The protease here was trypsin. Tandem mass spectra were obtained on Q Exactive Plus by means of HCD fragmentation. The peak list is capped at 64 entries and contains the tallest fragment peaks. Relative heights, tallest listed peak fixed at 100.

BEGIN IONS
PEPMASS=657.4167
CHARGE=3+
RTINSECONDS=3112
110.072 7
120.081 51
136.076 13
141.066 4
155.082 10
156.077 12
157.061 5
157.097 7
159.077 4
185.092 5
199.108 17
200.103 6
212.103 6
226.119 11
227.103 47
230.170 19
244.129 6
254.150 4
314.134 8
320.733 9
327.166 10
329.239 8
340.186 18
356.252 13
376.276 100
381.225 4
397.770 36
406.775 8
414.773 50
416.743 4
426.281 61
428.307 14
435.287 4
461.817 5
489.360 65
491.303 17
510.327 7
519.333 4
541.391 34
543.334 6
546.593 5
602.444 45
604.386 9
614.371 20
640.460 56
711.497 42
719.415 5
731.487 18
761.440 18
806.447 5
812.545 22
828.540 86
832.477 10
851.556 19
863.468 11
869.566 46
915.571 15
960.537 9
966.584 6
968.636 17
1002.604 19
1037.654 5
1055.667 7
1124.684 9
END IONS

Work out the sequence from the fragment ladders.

The neutral mass of the precursor (m/z 657.4167, 3+) is 1969.228 Da.

y-ion ladder, read starting at the C-terminus, from H2O plus a proton (19.018):
y1 376.276: +357.258 = K(+229.16)
y2 489.360: +113.084 = L/I
y3 602.444: +113.084 = L/I
y4 731.487: +129.043 = E
y5 828.540: +97.053 = P
y6 915.571: +87.031 = S
y7 1002.604: +87.033 = S
MH+ - last y ion: 967.63 = a stretch that the mass alone does not identify

b series (read from the N-terminus; start 1.007, a proton):
b1 329.239: +328.232 = V with the terminal +229.16
b2 428.307: +99.068 = V
b3 541.391: +113.084 = L/I
b4 640.460: +99.069 = V
b5 711.497: +71.037 = A
b6 812.545: +101.048 = T
b7 869.566: +57.021 = G
b8 968.636: +99.070 = V
b9 1055.667: +87.031 = S

We match the spectrum to [TMT6plex]-VVLVATGVSSPELLK[TMT6plex], calculated mass 1969.223 Da. Telling L from I takes more than these masses.

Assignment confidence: very high
Fragment assignments:
y1 376.276
y2 489.360
y3 602.444
y4 731.487
y5 828.540
y5++ 414.773
y6 915.571
y7 1002.604
b1 329.239
b2 428.307
b3 541.391
b4 640.460
b5 711.497
b6 812.545
b7 869.566
b8 968.636
b9 1055.667
b7-H2O 851.556
b9-H2O 1037.654
b10-H2O 1124.684
internal TG-H2O 141.066
internal GV 157.097
internal TG 159.077
internal SP 185.092
internal PE-CO 199.108
internal GVS-H2O 226.119
internal PE 227.103
internal GVS 244.129
internal SPE 314.134
internal PEL 340.186
tag ion 230.170
Apparently also in the isolation window: [TMT6plex]-ELAAFAQFGSDLDK[TMT6plex] (3+, m/z 657.36): y2 491.303, b3 543.334, y3 604.386, b4 614.371, y4 719.415, b5 761.440, y5 806.447, b6 832.477, y6 863.468, b7 960.537